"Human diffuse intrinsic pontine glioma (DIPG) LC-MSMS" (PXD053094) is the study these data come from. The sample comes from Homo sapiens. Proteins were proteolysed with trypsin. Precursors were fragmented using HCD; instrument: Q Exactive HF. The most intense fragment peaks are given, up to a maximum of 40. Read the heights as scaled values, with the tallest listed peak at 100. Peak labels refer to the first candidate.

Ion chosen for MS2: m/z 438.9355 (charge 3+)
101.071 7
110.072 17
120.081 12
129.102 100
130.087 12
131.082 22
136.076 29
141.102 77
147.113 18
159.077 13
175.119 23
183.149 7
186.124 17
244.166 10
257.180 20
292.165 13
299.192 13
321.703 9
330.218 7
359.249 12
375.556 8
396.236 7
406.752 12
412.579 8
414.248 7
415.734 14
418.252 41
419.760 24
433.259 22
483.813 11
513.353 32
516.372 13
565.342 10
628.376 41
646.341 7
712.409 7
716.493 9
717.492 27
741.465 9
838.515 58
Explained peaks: 129.102 -> y1-H2O | 838.515 -> y7 | 628.376 -> y5 | 513.353 -> y4 | 136.076 -> imm. Y | 419.760 -> y7++ | 433.259 -> p-NH3+++ | 257.180 -> y4++ | 147.113 -> y1 | 130.087 -> y1-NH3 | 483.813 -> y8++ | 565.342 -> y9++ | 244.166 -> y2 | 741.465 -> y6
First choice: K[+57.0215]YKPLDLRPK
Assignment confidence: 0.45
Also possible: [+57.0215]-KYKPLDLRPK (prob. 0.40)
Same sequence; the site is what is uncertain.
Neutral mass: 1313.785 Da